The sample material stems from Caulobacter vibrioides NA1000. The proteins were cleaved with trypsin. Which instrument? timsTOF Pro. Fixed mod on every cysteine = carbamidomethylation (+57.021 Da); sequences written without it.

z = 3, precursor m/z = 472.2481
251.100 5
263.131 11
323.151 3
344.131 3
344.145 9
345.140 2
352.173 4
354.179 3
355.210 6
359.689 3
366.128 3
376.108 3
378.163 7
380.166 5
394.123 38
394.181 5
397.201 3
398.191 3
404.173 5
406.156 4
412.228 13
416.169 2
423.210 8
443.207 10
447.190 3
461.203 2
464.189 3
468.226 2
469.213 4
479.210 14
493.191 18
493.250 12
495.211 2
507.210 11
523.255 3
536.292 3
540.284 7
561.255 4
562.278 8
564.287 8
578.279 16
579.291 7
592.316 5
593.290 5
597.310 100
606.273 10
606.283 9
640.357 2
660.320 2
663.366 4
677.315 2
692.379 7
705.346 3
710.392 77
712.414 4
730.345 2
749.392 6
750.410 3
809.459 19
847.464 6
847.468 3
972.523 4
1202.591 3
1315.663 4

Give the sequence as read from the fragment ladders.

The precursor m/z of 472.2481 at charge 3+ translates to a neutral mass of 1413.722 Da.

y ions, from the C-terminus, starting at water plus a proton (19.018):
y(n) 355.210: +336.192 = residues not identified by this step
y(n) 412.228: +57.018 = G
y(n) 540.284: +128.056 = Q
y(n) 597.310: +57.026 = G
y(n) 710.392: +113.082 = L/I
y(n) 809.459: +99.067 = V
y(n) 972.523: +163.064 = Y
y(n) 1202.591: +230.068 = a gap consistent with D + D
y(n) 1315.663: +113.072 = L/I
Interval from the last y ion to the full peptide (MH+): 99.07 = V

b ladder from the N-terminus, baseline proton = 1.007:
b(n) 443.207: +442.200 = residues not identified by this step
b(n) 606.273: +163.066 = Y
b(n) 705.346: +99.073 = V

That gives VL[230.068]YVLGQG[336.192]; these steps do not settle the rest. L = Leu or Ile.

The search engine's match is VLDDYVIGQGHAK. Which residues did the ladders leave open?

Gap 230.068 -> DD (230.054)
Gap 336.192 -> HAK (336.191)
The whole peptide comes to 1413.725 Da, against 1413.722 measured.

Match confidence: secure
Fragment assignments:
355.21: y3
412.23: y4
540.28: y5
597.31: y6
710.39: y7
809.46: y8
972.52: y9
1202.59: y11
1315.66: y12
443.21: b4
606.27: b5
705.35: b6
523.26: y5-17
593.29: y11-17^2+
578.28: a5
344.15: internal LDD
378.16: internal DYV
380.17: internal GQGH
394.12: internal DDY
394.18: internal QGHA
493.19: internal DDYV
507.21: internal LDDY